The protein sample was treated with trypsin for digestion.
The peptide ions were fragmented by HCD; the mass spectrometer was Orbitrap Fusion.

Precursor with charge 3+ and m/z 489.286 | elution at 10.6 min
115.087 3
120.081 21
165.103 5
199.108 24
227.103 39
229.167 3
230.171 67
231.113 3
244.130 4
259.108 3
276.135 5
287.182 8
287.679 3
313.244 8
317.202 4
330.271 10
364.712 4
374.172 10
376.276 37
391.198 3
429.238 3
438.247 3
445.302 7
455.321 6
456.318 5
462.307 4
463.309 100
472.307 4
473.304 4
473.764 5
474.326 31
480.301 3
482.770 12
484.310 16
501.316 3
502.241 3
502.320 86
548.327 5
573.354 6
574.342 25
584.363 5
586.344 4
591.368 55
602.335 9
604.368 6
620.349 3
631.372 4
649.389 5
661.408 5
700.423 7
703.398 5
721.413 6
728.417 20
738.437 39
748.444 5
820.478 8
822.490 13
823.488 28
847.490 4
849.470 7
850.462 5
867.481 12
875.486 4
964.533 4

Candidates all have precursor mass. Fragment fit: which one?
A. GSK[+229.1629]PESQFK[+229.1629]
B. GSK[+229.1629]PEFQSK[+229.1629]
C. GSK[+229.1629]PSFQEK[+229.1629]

It's B: GSK[+229.1629]PEFQSK[+229.1629]. Totals of matched b and y ions: 9 for A, 12 for B and 6 for C.

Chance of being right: 99%
Matched peaks: 463.309 y2, 502.320 b3, 230.171 cleaved tag, 591.368 y3, 738.437 y4, 227.103 internal-PE, 376.276 y1, 474.326 a3, 574.342 y3-NH3, 199.108 internal-PE-CO, 120.081 imm(F), 728.417 b5, 484.310 b3-H2O, 482.770 y6++, 867.481 y5, 374.172 internal-PEF, 287.182 y3-H2O++, 849.470 y5-H2O, 700.423 a5, 445.302 y2-H2O, 455.321 internal-K[+229.1629]P, 573.354 y3-H2O, 721.413 y4-NH3, 473.764 y6-H2O++, 584.363 internal-K[+229.1629]PE, 850.462 y5-NH3, 276.135 internal-FQ, 964.533 y6, 875.486 b6, 847.490 a6, 364.712 b5++, 429.238 b6-H2O++, 438.247 b6++